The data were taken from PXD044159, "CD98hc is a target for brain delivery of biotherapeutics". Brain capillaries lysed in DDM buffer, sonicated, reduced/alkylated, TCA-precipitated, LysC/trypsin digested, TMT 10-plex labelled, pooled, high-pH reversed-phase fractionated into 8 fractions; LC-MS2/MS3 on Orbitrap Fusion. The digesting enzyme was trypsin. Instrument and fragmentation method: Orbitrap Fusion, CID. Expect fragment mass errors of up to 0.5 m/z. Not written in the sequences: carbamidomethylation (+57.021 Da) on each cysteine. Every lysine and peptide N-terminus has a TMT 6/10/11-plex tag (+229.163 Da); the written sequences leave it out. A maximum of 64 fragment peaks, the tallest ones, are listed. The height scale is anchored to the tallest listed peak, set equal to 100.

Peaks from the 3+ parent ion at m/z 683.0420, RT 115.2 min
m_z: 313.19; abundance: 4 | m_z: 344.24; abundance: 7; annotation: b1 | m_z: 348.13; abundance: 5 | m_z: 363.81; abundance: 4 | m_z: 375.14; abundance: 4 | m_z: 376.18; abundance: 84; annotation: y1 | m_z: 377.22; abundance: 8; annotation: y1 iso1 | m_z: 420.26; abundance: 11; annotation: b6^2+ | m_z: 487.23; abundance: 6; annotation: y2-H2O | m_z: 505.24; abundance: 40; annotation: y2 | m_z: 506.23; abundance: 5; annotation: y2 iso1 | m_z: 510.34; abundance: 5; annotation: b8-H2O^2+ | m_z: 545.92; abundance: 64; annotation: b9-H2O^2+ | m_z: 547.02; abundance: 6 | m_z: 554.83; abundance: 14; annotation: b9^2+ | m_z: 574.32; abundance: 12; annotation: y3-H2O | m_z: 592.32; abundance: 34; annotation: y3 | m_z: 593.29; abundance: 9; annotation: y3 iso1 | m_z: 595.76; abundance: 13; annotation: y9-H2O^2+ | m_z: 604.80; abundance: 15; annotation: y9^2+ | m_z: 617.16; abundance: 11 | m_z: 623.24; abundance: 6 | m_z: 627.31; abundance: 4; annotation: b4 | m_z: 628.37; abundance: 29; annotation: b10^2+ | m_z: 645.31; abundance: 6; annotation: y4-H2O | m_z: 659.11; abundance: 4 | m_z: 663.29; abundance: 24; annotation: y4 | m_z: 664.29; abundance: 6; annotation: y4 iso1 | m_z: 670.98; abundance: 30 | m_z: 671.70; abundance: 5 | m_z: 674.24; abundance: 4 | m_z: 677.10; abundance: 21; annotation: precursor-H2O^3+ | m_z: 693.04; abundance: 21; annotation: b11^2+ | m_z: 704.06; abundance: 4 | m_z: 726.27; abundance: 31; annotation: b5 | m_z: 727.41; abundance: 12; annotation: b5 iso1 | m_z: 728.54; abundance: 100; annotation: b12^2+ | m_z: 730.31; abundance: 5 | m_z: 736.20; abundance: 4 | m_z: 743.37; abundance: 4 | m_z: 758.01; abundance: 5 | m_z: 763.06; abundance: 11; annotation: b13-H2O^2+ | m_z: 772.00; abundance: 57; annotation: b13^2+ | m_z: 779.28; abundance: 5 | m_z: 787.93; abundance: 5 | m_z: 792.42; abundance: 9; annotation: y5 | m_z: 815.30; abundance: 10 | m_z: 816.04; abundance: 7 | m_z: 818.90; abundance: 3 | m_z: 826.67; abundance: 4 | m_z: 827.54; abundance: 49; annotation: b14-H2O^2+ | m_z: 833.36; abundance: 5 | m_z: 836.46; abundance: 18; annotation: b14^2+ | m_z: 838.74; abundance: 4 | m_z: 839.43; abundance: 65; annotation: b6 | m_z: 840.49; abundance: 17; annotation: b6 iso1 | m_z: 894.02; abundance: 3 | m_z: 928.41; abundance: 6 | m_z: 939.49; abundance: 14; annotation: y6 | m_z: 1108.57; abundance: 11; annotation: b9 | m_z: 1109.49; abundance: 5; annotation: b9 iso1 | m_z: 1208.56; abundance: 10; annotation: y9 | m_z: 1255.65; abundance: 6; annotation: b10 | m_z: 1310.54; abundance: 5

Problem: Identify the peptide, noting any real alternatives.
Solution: NPGEVLPTAFEASEK [near certain]